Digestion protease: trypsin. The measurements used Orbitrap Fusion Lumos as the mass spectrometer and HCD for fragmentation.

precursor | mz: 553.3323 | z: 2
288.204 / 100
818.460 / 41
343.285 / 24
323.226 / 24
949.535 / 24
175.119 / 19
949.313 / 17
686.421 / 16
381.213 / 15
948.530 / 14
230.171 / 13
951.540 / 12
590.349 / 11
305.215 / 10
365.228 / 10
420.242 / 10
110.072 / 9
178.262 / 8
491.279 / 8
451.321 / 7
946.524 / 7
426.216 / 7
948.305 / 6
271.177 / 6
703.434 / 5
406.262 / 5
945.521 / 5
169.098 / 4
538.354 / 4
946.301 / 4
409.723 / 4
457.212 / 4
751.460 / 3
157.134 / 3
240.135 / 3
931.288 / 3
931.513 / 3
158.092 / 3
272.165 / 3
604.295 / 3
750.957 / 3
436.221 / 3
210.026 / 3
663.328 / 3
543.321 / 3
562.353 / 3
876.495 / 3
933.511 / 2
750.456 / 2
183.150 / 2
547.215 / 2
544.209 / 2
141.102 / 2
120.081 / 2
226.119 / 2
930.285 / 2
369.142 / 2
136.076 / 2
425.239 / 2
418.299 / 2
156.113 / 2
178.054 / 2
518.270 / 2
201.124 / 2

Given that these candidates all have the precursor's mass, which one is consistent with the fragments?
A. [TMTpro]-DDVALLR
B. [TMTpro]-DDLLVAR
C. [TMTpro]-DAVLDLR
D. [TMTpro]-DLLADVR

Answer: C

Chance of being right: 0.98
Explained peaks:
* 158.092 = y1-NH3
* 175.119 = y1
* 271.177 = y2-NH3
* 288.204 = y2
* 305.215 = tag ion
* 420.242 = b1
* 491.279 = b2
* 562.353 = a3
* 590.349 = b3
* 686.421 = y6
* 703.434 = b4
* 818.460 = b5